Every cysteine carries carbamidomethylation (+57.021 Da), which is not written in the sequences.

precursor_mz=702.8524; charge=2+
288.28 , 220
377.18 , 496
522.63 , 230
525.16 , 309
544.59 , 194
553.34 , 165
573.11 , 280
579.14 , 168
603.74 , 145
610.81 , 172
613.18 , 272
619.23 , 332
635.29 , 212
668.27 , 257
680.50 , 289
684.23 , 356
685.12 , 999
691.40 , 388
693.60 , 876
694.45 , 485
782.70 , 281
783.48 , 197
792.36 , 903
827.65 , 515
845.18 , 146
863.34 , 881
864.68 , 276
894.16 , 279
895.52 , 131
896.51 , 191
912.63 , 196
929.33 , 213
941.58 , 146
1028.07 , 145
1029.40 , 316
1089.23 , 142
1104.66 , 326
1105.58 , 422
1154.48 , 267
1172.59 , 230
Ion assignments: 377.18 y3 | 691.40 y6 | 792.36 y7 | 863.34 y8 | 1105.58 y10 | 553.34 y10++ | 613.18 b6 | 929.33 b9 | 525.16 b5-NH3 | 1154.48 b11-NH3 | 693.60 prec-H2O++
Assignment: DALNQATSQVE(+14.02)SK
Match confidence: 0.90
Mods: methylation on E11
Calculated mass: 1403.6892 Da
Mass error: +0.7 ppm
Cleavages seen: 6 of 12
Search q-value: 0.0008
From protein: Ribosome-binding protein 1 (RRBP1, Q9P2E9)
Residues: 807-819
Protein's organism: Homo sapiens
Neutral mass: 1403.690 Da

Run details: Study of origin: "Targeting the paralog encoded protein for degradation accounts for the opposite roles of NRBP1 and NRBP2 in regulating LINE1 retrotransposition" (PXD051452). Biological source: Homo sapiens. Experimental condition: strain: MCF-7; material: cells; extract: immunoprecipitate, in-gel trypsin digest. The peptides result from digestion with trypsin. Fragment tolerance: 0.5 m/z.